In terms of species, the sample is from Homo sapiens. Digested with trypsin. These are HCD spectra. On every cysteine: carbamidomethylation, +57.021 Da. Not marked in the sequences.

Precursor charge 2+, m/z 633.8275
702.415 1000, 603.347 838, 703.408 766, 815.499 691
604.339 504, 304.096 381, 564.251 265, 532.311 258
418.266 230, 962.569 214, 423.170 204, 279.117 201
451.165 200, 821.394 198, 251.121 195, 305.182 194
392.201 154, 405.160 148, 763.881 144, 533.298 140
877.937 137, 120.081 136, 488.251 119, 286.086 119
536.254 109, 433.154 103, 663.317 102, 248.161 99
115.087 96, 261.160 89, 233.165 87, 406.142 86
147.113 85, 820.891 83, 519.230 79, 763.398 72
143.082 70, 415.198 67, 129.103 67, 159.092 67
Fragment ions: 120.081 imm F; 129.103 y1-H2O; 147.113 y1; 233.165 internal-FL-CO; 248.161 y2; 251.121 internal-MF-CO; 261.160 internal-FL; 279.117 internal-MF; 286.086 b3-H2O; 304.096 b3; 305.182 y3; 392.201 internal-MFL; 418.266 y4; 423.170 a4; 433.154 b4-H2O; 451.165 b4; 532.311 y5; 536.254 a5; 564.251 b5; 603.347 y6; 663.317 b6; 702.415 y7; 815.499 y8; 962.569 y9
Proposed peptide: GDMFLVANLGTK isolated at M+1
Estimated probability: 0.90
Not ruled out: none close
Modified residues: none
Calculated monoisotopic mass: 1264.6486 Da
Protein's organism: Homo sapiens
Order not shown by the fragments: G1-M3